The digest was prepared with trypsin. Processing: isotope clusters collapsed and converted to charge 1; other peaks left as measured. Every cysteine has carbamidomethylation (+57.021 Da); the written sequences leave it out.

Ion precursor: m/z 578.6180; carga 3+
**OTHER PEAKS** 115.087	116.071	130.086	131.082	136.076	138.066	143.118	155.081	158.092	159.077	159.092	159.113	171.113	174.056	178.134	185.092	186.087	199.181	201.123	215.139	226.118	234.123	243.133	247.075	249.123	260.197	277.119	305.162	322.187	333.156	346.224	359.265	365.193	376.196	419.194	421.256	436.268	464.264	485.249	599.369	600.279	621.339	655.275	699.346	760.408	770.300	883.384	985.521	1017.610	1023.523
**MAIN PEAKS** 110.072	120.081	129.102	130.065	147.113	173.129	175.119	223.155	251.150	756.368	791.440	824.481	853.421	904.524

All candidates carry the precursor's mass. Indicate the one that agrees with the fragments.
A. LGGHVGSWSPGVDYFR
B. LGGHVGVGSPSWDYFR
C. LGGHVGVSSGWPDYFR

Answer: A, LGGHVGSWSPGVDYFR. Matched b and y ion counts: 10 for A, 8 for B and 8 for C.

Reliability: 0.99
Ions assigned:
imm(H): 110.072
imm(F): 120.081
y1: 175.119
y7: 853.421
y6: 756.368
y2: 322.187
y3: 485.249
imm(Y): 136.076
y4: 600.279
a2: 143.118
y1-NH3: 158.092
b2: 171.113
y5: 699.346
b4: 365.193
imm(W): 159.092
b5: 464.264
y2-NH3: 305.162
a5: 436.268